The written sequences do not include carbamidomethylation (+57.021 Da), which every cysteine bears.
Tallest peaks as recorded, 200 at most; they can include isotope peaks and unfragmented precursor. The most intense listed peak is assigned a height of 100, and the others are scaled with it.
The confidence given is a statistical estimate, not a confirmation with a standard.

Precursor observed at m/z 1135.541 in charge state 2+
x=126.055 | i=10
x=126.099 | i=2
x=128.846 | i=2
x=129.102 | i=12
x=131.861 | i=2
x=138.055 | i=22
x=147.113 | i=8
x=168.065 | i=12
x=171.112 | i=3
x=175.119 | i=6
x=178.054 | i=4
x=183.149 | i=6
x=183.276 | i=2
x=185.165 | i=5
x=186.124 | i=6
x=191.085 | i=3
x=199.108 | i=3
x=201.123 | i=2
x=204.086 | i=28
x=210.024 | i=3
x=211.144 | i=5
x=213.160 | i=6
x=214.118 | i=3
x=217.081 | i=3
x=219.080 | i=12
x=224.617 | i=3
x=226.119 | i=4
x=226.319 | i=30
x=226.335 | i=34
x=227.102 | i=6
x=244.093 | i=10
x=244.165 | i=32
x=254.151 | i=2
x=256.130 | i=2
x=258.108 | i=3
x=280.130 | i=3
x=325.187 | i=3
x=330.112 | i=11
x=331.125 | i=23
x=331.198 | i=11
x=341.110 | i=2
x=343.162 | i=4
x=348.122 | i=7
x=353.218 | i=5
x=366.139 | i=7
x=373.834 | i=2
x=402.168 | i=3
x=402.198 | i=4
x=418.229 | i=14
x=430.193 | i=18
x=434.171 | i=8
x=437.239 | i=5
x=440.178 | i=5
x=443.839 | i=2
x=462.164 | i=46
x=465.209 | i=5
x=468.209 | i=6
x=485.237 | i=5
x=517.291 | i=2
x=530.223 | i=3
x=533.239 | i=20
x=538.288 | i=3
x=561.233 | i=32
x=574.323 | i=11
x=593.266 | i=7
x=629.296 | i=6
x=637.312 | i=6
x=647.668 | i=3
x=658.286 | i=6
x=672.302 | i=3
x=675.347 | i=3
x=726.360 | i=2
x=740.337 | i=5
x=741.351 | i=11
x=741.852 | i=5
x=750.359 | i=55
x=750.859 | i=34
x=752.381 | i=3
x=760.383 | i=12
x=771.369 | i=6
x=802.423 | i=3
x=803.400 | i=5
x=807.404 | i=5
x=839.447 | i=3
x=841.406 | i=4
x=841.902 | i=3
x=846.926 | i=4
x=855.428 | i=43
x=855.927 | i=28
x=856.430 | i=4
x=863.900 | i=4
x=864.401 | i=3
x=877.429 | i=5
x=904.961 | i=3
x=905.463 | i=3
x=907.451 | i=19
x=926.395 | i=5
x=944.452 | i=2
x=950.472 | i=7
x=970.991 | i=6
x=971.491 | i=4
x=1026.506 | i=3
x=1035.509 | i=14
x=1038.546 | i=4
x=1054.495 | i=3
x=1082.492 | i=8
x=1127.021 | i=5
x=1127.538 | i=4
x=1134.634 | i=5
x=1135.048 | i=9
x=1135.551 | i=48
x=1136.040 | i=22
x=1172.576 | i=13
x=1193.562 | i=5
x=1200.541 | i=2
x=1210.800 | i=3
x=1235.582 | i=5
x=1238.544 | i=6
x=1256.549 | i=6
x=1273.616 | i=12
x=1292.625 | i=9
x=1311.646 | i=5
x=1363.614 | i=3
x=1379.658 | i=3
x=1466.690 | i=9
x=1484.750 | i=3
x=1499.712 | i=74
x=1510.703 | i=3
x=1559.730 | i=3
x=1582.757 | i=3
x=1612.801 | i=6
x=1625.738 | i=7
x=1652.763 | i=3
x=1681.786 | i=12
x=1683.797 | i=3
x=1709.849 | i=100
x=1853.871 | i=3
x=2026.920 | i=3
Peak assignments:
  147.113 y(1)
  244.165 y(2)
  331.198 y(3)
  418.229 y(4)
  574.323 y(6)
  760.383 y(8)
  907.451 y(9)
  1035.509 y(10)
  1172.576 y(11)
  1273.616 y(12)
  637.312 y(12)^2
  1499.712 y(14)
  750.359 y(14)^2
  1612.801 y(15)
  1709.849 y(16)
  855.428 y(16)^2
  904.961 y(17)^2
  1026.506 y(19)^2
  219.080 b(2)
  348.122 b(3)
  462.164 b(4)
  561.233 b(5)
  658.286 b(6)
  771.369 b(7)
  1235.582 b(11)
  1510.703 b(13)
  2026.920 b(19)
  129.102 y(1)-18
  741.351 y(14)-18^2
  330.112 b(3)-18
  191.085 a(2)
  434.171 a(4)
  533.239 a(5)
  1127.021 precursor-17^2
  183.149 int PL-28
  186.124 int NV-28
  199.108 int PE-28
  211.144 int PL
  214.118 int NV
  217.081 int SE
  227.102 int PE
  244.093 int EN
  331.125 int SEN
  343.162 int ENV
  430.193 int SENV
  437.239 int PLPE
  465.209 int PETH
  538.288 int PLPET
  593.266 int PETHQ
  675.347 int PLPETH
  740.337 int PETHQF
  741.852 y(14)-18^2+i
  750.859 y(14)^2+i
  855.927 y(16)^2+i
  856.430 y(16)^2+2i
  905.463 y(17)^2+i
Top hit: MSENVPLPETHQFGEGVSSPK (confident)
PTMs: none
Formula: C98H152N26O34S
Backbone bonds with an ion: 16 of 20
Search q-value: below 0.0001
Protein's organism: Rattus norvegicus
Residues the ladder does not order: M1-S2, P8-E9, G14-E15, G16-V17

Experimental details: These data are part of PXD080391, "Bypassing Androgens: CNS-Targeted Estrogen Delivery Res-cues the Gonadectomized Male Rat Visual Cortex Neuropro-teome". In terms of species, the sample is from Rattus norvegicus. The sample: strain: Brown Norway; material: visual cortex; treatment: orchiectomy. Protein digestion was performed with trypsin. Mass spectrometer used: Orbitrap Exploris 480.